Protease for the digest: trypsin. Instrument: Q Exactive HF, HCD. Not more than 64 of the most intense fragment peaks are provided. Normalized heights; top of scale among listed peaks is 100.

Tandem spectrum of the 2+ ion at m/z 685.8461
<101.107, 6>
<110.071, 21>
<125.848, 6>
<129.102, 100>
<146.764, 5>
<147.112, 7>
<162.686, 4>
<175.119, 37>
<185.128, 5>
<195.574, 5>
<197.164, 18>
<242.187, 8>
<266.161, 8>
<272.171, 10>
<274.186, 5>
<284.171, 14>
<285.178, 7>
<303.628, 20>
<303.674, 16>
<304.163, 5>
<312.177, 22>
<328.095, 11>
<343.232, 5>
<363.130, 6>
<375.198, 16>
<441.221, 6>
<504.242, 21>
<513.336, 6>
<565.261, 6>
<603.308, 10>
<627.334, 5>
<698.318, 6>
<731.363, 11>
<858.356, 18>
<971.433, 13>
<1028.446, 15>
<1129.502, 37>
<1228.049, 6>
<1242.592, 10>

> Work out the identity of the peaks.
175.119 → y1
312.177 → y2
441.221 → y3
698.318 → y5
858.356 → y6
971.433 → y7
1028.446 → y8
1129.502 → y9
565.261 → y9^2
1242.592 → y10
242.187 → b2
343.232 → b3
513.336 → b5
101.107 → a1
110.071 → Imm-H

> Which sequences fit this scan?
KITGLC(+57.02)QEEHR
Confidence: almost certain, 99%
Next best: -
Probable co-eluting peptide: ESM(+15.99)QM(+15.99)QVEAER [z=2] - y2 304.163, y3 375.198, y4 504.242, y5 603.308, y6 731.363